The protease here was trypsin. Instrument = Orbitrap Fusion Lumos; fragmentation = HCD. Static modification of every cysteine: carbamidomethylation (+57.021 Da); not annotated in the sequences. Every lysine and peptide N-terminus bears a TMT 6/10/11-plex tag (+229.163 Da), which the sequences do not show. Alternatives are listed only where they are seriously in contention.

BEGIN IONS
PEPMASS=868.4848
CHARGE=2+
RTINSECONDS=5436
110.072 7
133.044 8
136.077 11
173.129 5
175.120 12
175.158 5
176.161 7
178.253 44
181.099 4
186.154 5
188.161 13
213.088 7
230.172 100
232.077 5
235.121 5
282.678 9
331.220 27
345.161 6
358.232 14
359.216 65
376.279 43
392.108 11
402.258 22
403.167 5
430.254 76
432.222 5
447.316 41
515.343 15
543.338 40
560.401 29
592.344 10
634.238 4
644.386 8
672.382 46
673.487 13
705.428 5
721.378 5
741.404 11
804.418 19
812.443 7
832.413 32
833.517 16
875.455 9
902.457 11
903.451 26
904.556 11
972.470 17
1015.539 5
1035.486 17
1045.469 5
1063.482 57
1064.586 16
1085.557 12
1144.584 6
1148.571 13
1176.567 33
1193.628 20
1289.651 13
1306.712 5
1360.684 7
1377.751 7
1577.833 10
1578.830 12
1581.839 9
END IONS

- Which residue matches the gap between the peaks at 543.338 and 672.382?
  Observed difference: 129.044. Matching residue: glutamate (E). Residue mass: 129.043.

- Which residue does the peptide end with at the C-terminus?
  Residue: lysine (K).

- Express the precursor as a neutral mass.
  Evaluating 2 × (m/z − 1.00728) gives 1734.955 Da.

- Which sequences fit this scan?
  EAIECACLLAK 0.99

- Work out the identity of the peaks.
  C(cam) immonium (133.04), tag ion (230.17), int(CA) (232.08), a1 (331.22), int(ACL) (345.16), b1 (359.22), y1 (376.28), int(CAC) (392.11), a2 (402.26), int(IEC) (403.17), b2 (430.25), y2 (447.32), a3 (515.34), b3 (543.34), y3 (560.40), a4 (644.39), b4 (672.38), y4 (673.49), a5 (804.42), b5 (832.41), y5 (833.52), a6 (875.46), b6 (903.45), y6 (904.56), a7 (1035.49), b7-H2O (1045.47), b7 (1063.48), y7 (1064.59), a8 (1148.57), b8 (1176.57), y8 (1193.63), b9 (1289.65), y9 (1306.71), b10 (1360.68), y10 (1377.75)